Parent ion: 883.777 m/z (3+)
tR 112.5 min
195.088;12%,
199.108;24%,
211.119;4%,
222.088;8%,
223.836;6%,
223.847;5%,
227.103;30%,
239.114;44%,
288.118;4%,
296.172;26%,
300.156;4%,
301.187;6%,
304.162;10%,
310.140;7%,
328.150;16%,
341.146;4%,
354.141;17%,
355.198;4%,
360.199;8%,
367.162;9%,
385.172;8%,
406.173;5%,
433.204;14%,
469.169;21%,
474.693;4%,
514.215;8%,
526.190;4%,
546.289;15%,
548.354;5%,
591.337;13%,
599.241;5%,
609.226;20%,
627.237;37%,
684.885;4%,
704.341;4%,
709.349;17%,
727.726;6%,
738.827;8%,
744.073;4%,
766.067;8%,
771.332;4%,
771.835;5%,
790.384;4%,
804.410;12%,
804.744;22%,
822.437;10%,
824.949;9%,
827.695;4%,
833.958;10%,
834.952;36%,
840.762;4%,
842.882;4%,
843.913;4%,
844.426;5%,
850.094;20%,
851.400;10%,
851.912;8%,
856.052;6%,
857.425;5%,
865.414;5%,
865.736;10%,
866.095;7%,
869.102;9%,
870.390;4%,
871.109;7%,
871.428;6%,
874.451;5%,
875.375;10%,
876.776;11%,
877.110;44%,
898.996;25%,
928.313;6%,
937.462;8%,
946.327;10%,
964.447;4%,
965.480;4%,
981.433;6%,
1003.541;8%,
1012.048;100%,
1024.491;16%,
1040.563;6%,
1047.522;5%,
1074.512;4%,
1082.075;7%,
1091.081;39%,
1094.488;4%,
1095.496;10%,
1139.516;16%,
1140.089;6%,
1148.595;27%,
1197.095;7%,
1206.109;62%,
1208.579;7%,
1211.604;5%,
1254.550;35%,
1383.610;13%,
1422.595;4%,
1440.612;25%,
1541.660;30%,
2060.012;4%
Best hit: THDDGTPEKPFGHALVAGIDRYPR
Chance of being right: 0.90
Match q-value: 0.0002
Protein: 60S ribosomal protein L27 (RpL27, Q9VBN5)
Protein's organism: Drosophila melanogaster
Precursor neutral mass: 2648.309 Da
Matched peaks: y4 = 591.337, y4++ = 296.172, y15++ = 834.952, y16++ +K = 898.996, y18++ +PE = 1012.048, y20++ +GT = 1091.081, y21++ +D = 1148.595, y21+++ = 766.067, y22++ +D = 1206.109, y22+++ = 804.410, y23+++ +H = 850.094, b2 +TH = 239.114, b3 +D = 354.141, b4 +D = 469.169, b5 +G = 526.190, b6 +T = 627.237, b9 +PEK = 981.433, b16++ = 851.912, y18-NH3++ = 1003.541, y20-H2O++ = 1082.075, y21-NH3++ = 1140.089, y22-H2O++ = 1197.095, b6-H2O = 609.226, a2 = 211.119, a6 = 599.241, int. GH = 195.088, int. TP = 199.108, int. PE = 227.103, int. TPE-H2O = 310.140, int. TPE = 328.150, int. PEK = 355.198, int. GTPE = 385.172, y22+++ 13C = 804.744

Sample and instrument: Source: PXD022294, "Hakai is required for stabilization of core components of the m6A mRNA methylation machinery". Organism(s): Drosophila melanogaster. Experimental condition: strain: S2R+; material: cells; genotype: control knockdown (lacZ dsRNA). The protein sample was treated with trypsin for digestion. Data were collected with HCD fragmentation on Q Exactive Plus.